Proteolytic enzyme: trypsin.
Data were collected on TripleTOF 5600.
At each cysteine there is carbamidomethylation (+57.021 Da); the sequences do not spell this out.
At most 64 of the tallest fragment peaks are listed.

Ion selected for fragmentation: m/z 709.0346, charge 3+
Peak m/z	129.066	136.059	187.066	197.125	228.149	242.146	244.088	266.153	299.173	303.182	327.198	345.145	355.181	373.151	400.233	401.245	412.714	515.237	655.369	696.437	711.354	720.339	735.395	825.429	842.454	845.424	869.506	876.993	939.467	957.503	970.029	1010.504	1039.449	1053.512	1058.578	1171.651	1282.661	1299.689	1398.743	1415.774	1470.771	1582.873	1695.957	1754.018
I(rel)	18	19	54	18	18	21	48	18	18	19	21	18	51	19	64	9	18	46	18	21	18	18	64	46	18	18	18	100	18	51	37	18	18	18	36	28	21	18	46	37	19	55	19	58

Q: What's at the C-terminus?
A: The residue is arginine (R).

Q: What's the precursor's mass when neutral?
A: It is 2124.082 Da, since (m/z − 1.00728) × 3 gives that value.

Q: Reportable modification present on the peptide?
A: None to report.

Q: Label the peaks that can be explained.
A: 303.182 (y2) | 400.233 (y3) | 842.454 (y7) | 957.503 (y8) | 1299.689 (y11) | 1398.743 (y12) | 735.395 (y13^2) | 1582.873 (y14) | 1695.957 (y15) | 876.993 (y16^2) | 970.029 (y18^2) | 825.429 (y7-17) | 939.467 (y8-18) | 1282.661 (y11-17) | 299.173 (AVQ internal) | 345.145 (TDQ internal)

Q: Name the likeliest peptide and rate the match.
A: DAGEGLLAVQITDQEGKPQR
Match probability: 99%

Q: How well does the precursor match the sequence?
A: theoretical_mz=709.0343; error=+0.4 ppm.